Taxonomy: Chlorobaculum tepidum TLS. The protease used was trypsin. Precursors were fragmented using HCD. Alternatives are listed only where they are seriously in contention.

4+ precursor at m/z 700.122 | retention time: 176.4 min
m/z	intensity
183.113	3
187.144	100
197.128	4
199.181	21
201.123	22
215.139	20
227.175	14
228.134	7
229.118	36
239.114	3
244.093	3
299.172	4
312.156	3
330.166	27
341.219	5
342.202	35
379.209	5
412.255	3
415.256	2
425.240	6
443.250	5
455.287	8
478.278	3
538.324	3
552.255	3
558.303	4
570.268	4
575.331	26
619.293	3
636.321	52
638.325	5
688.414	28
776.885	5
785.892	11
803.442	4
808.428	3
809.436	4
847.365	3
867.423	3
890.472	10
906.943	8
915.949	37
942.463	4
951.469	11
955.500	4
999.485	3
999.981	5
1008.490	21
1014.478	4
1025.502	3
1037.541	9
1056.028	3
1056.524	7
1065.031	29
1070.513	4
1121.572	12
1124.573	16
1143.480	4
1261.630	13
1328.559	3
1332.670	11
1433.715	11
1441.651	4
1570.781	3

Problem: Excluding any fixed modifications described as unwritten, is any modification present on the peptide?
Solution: Negative.

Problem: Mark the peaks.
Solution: 379.21 [y3 +GFR] | 478.28 [y4 +V] | 575.33 [y5 +P] | 688.41 [y6 +L] | 803.44 [y7 +D] | 890.47 [y8 +S] | 1037.54 [y9 +F] | 1124.57 [y10 +S] | 1261.63 [y11 +H] | 1332.67 [y12 +A] | 1433.72 [y13 +T] | 1570.78 [y14 +H] | 785.89 [y14²⁺] | 867.42 [y15²⁺ +Y] | 915.95 [y16²⁺ +P] | 951.47 [y17²⁺ +A] | 1008.49 [y18²⁺ +N] | 1065.03 [y19²⁺ +L] | 1121.57 [y20²⁺ +I] | 215.14 [b2 +TI] | 330.17 [b3 +D] | 443.25 [b4 +L] | 558.30 [y5-NH3] | 776.89 [y14-H2O²⁺] | 906.94 [y16-H2O²⁺] | 942.46 [y17-H2O²⁺] | 999.49 [y18-H2O²⁺] | 999.98 [y18-NH3²⁺] | 1056.03 [y19-H2O²⁺] | 1056.52 [y19-NH3²⁺] | 197.13 [b2-H2O] | 312.16 [b3-H2O] | 425.24 [b4-H2O] | 538.32 [b5-H2O] | 187.14 [a2] | 415.26 [a4] | 199.18 [int LL-CO] | 201.12 [int ID-CO] | 227.18 [int LL] | 228.13 [int LN] | 229.12 [int ID] | 239.11 [int HT] | 299.17 [int LNA] | 341.22 [int ILN] | 342.20 [int IDL] | 412.26 [int ILNA] | 455.29 [int IDLL] | 570.27 [int PYHTA]

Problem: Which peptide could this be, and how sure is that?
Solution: TIDLLILNAPYHTAHSFSDLPVGFR
Confidence: 99%
Next best: none close

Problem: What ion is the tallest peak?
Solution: The signal at m/z 187.144 is annotated a2: the first 2 residues (TI), charge 1+, minus CO.

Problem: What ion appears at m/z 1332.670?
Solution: At m/z 1332.670 the ion is y12, which denotes the last 12 residues (AHSFSDLPVGFR), charge 1+.

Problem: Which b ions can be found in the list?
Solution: b2, b3 and b4.

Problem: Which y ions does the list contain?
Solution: y3, y4, y5, y6, y7, y8, y9, y10, y11, y12, y13, y14, y15, y16, y17, y18, y19 and y20.